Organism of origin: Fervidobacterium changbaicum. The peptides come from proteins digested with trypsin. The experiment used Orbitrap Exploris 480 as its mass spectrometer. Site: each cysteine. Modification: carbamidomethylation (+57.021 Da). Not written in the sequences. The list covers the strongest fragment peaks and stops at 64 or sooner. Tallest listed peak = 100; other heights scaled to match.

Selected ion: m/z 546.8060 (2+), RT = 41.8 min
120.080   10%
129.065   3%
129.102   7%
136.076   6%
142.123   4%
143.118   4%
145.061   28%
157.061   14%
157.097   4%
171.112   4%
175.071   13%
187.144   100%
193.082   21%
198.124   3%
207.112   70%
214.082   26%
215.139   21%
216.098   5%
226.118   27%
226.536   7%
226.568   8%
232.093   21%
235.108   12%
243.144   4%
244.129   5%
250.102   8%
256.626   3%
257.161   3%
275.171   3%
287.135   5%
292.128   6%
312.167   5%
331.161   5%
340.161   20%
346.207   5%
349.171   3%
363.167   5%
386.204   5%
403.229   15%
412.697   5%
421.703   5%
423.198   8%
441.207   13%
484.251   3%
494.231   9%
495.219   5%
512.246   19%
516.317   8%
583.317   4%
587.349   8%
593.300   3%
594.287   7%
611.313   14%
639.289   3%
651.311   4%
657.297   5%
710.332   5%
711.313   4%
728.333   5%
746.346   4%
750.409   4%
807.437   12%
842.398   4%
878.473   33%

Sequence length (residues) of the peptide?
Peptide length = 11 residues.

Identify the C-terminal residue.
The residue is lysine (K).

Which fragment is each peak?
275.171 → y2 +QK
346.207 → y3 +A
403.229 → y4 +G
516.317 → y5 +I
587.349 → y6 +A
750.409 → y7 +Y
807.437 → y8 +G
878.473 → y9 +A
215.139 → b2 +TI
129.102 → y1-H2O
257.161 → y2-H2O
386.204 → y4-NH3
187.144 → a2
292.128 → internal AGY
363.167 → internal AGYA
136.076 → imm(Y)

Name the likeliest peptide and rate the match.
TIAGYAIGAQK (very strong, 99%)

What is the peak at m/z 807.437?
Assignment for m/z 807.437: y8, i.e. the last 8 residues (GYAIGAQK), charge 1+.

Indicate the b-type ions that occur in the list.
b2.